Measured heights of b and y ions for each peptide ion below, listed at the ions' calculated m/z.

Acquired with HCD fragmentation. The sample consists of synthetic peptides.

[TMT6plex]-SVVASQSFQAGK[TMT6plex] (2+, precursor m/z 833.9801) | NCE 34
317.202 | 67 [b1]
376.276 | 42 [y1]
416.271 | 92 [b2]
433.297 | 75 [y2]
504.334 | 58 [y3]
515.339 | 100 [b3]
586.376 | 83 [b4]
632.393 | 42 [y4]
673.408 | 33 [b5]
779.461 | 33 [y5]
801.467 | 83 [b6]
866.493 | 67 [y6]
888.499 | 33 [b7]
994.552 | 17 [y7]
1035.567 | 17 [b8]
1081.584 | 50 [y8]
1152.621 | 67 [y9]
1163.626 | 33 [b9]
1234.663 | 25 [b10]
1251.689 | 42 [y10]
1350.758 | 25 [y11]

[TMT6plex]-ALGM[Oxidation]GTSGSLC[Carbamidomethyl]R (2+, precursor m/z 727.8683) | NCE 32
175.119 | 51 [y1]
301.207 | 100 [b1]
335.150 | 9 [y2]
414.291 | 61 [b2]
448.234 | 7 [y3]
471.313 | 21 [b3]
535.266 | 4 [y4]
577.768 | 1 [y11 2+]
592.287 | 16 [y5]
618.348 | 8 [b4]
675.370 | 12 [b5]
679.319 | 25 [y6]
776.417 | 6 [b6]
780.367 | 6 [y7]
837.388 | 24 [y8]
863.449 | 3 [b7]
984.424 | 2 [y9]
1007.503 | 8 [b9]
1041.445 | 9 [y10]
1120.587 | 5 [b10]
1154.529 | 8 [y11]
1280.618 | 3 [b11]

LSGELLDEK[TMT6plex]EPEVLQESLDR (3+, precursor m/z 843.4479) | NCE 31
175.119 | 27 [y1]
201.123 | 20 [b2]
258.145 | 7 [b3]
290.146 | 5 [y2]
387.187 | 52 [b4]
403.230 | 2 [y3]
490.262 | 18 [y4]
500.271 | 27 [b5]
593.309 | 27 [y10 2+]
607.845 | 5 [b9 2+]
613.356 | 7 [b6]
619.305 | 18 [y5]
672.366 | 9 [b10 2+]
728.383 | 5 [b7]
747.363 | 27 [y6]
785.414 | 2 [b12 2+]
834.948 | 7 [b13 2+]
836.459 | 23 [y12 2+]
860.447 | 36 [y7]
900.981 | 36 [y13 2+]
958.494 | 80 [y14 2+]
959.516 | 91 [y8]
1015.036 | 64 [y15 2+]
1063.557 | 5 [b17 2+]
1071.578 | 34 [y16 2+]
1088.558 | 11 [y9]
1164.610 | 25 [y18 2+]
1185.611 | 100 [y10]
1208.126 | 18 [y19 2+]
1214.683 | 5 [b9]
1314.654 | 16 [y11]
1343.726 | 18 [b10]